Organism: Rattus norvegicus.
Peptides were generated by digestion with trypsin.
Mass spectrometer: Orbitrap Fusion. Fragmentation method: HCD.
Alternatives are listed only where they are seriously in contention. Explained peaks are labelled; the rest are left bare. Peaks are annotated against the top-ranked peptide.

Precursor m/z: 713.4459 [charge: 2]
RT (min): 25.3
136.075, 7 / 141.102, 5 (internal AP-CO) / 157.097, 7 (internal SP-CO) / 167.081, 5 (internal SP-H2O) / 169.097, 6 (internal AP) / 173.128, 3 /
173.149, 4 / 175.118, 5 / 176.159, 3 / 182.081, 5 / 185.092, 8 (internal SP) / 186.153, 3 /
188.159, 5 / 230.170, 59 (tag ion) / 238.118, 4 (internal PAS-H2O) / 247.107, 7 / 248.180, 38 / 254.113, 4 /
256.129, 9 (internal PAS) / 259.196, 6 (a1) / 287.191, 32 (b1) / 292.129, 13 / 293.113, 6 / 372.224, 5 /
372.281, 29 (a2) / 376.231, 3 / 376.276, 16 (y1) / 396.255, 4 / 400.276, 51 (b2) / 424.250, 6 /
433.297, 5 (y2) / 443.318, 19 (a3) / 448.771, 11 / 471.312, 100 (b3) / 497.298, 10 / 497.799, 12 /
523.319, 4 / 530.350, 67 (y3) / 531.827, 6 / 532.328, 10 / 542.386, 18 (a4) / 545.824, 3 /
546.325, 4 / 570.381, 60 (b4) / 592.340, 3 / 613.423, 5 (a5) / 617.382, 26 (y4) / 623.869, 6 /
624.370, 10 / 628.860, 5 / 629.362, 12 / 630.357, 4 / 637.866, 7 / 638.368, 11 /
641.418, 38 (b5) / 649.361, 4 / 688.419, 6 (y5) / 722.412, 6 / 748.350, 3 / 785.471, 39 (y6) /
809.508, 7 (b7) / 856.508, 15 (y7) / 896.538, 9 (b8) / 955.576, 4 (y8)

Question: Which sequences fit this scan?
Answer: [+229.1629]-GLAVAPASPGK[+229.1629] (99%)

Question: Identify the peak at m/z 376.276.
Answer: The ion y1 gives the peak at m/z 376.276; it corresponds to the last residue (K), charge 1+.